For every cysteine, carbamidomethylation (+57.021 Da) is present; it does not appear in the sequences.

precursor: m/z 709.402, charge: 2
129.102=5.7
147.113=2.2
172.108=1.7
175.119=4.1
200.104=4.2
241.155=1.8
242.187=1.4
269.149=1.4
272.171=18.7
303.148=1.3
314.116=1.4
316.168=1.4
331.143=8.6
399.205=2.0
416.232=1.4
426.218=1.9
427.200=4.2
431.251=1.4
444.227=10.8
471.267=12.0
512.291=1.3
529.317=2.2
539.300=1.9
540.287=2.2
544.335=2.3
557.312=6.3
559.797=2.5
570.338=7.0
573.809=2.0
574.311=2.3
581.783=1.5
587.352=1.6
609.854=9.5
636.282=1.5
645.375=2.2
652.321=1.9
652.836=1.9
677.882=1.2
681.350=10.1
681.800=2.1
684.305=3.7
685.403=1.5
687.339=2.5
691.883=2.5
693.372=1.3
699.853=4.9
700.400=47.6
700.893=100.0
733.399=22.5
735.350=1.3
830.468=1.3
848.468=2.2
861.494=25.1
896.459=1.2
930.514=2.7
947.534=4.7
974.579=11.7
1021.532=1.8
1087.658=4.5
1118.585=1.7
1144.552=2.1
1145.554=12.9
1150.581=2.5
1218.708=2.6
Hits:
1) QAMLIKYVPAQR | almost certain
PTMs: none; Molecular formula: C64H108N18O16S; Neutral mass: 1416.789 Da; Order not fixed by the main ion series: P9-Q11
Marked peaks: a2 172.11, y1 175.12, b2 200.10, int. IK 242.19, a3 303.15, b3-NH3 314.12, int. AML 316.17, b3 331.14, a4 416.23, b4-H2O 426.22, b4-NH3 427.20, y7++ 431.25, b4 444.23, y4 471.27, a5 529.32, b5-H2O 539.30, b5-NH3 540.29, y9++ 544.34, b5 557.31, y5 570.34, y10++ 609.85, y11++ 645.38, b6 685.40, parent-H2O++ 700.40, parent-NH3++ 700.89, y6 733.40, b7-H2O 830.47, b7 848.47, y7 861.49, b8-NH3 930.51, b8 947.53, y8 974.58, y9 1087.66, y10 1218.71

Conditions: Recorded for this sample: run type: standard. Frag. method: HCD. The sample consists of synthetic peptides.